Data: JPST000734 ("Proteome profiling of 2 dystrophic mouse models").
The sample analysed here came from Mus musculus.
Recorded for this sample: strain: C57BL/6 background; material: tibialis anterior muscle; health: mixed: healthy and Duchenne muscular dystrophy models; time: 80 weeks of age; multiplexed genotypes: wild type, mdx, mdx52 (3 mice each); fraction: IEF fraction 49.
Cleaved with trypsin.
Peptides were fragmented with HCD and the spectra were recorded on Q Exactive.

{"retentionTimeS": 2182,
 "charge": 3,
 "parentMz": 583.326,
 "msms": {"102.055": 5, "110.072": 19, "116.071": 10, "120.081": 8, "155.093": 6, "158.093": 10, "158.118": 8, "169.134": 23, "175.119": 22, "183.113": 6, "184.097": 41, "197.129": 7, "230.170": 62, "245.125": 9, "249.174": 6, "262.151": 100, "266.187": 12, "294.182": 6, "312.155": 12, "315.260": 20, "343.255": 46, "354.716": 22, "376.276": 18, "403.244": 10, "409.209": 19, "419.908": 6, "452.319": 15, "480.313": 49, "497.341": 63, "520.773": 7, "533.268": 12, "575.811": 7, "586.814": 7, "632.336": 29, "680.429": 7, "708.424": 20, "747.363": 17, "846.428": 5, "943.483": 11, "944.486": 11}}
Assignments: 175.119 -> y1 | 262.151 -> y2 | 533.268 -> y5 | 632.336 -> y6 | 747.363 -> y7 | 846.428 -> y8 | 943.483 -> y9 | 520.773 -> y10 2+ | 343.255 -> b1 | 480.313 -> b2 | 708.424 -> b3 | 354.716 -> b3 2+ | 403.244 -> b4 2+ | 158.093 -> y1-NH3 | 245.125 -> y2-NH3 | 315.260 -> a1 | 452.319 -> a2 | 680.429 -> a3 | 169.134 -> PV-CO internal | 197.129 -> PV internal | 294.182 -> PPV internal | 312.155 -> PVD internal | 409.209 -> PPVD internal | 110.072 -> immonium H | 230.170 -> whole tag | 944.486 -> y9 M+1
Proposed sequence: (+229.16)-LHK(+100.02)PPVDVGVDSR
Confidence in the match: 0.90
Could also be: none found
Modifications: a TMT 6/10/11-plex tag on the N-terminus and succinylation on K3
Calculated mass: 1746.9467 Da
Intensity explained: 74%
Bonds covered: 10 of 12
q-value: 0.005
Organism: Mus musculus
Neutral mass: 1746.956 Da
Order taken from the database: G9-D11